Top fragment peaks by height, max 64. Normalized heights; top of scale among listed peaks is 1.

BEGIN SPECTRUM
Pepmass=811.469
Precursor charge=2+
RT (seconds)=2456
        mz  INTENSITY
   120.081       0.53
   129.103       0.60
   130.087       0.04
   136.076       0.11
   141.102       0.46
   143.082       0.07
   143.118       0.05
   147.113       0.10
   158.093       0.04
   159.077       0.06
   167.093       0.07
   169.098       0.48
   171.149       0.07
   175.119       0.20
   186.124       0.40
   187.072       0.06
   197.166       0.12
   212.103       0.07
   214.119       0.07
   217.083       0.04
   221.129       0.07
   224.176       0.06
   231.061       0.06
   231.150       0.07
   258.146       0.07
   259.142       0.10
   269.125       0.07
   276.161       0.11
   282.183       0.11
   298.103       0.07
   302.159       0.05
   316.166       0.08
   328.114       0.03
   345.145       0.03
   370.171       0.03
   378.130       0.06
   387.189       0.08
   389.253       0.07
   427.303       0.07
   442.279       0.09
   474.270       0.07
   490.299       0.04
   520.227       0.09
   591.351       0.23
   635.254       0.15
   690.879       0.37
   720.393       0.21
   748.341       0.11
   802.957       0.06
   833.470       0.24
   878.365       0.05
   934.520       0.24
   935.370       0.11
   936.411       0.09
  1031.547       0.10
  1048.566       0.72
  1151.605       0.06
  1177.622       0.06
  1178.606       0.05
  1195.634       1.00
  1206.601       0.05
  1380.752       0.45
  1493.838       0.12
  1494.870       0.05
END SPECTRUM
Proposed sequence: KIK(+57.02)FNTLETTLTR
Conf.: probable, 90%
Lower-ranked matches: none found
Monoisotopic mass: 1620.9199 Da
Matched intensity: 51%
Bond coverage: 11 of 12
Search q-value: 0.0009
Order not fixed by the main ion series: L11-T12
Assignments:
y(10): 1195.63
y(9): 1048.57
imm. F: 120.08
y(11): 1380.75
y(11)^2+: 690.88
y(8): 934.52
y(7): 833.47
y(5): 591.35
y(6): 720.39
y(1): 175.12
y(12): 1493.84
y(2)-NH3: 259.14
y(9)-NH3: 1031.55
b(3): 427.30
y(3): 389.25
parent-NH3^2+: 802.96
b(2)-H2O: 224.18
y(10)-H2O: 1177.62
y(10)-NH3: 1178.61
y(1)-NH3: 158.09
y(4): 490.30

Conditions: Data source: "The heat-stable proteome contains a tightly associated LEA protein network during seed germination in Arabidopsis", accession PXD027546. The sample was taken from Arabidopsis thaliana. Protease for the digest: trypsin. Acquired on Q Exactive HF with HCD.